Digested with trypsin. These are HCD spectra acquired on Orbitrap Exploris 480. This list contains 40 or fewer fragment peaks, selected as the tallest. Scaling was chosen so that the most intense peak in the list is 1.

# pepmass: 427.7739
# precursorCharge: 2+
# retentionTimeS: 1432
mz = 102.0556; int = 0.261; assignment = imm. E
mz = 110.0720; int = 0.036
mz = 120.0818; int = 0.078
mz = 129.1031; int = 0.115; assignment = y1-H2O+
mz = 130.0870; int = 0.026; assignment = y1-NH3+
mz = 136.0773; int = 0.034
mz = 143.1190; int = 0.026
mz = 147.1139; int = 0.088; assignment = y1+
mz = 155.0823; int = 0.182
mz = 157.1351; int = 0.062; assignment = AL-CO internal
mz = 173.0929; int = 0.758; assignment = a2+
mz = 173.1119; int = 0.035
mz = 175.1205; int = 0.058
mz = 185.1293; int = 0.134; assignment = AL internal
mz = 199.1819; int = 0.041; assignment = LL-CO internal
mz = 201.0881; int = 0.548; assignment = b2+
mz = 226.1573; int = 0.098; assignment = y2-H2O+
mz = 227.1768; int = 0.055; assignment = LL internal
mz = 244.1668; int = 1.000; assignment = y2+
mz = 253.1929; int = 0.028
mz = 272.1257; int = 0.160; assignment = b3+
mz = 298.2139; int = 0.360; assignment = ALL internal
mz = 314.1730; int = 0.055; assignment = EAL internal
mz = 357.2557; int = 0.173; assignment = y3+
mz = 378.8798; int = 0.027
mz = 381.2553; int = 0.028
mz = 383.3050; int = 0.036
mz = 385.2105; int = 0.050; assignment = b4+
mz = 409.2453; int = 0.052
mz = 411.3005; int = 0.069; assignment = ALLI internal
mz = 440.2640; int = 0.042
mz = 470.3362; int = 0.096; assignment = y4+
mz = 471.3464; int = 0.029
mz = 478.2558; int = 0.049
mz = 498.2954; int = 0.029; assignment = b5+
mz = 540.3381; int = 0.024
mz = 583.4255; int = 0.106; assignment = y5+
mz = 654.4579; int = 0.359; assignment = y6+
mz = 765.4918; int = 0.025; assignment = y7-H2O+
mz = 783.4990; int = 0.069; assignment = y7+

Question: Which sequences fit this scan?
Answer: AEALLIPK - 0.99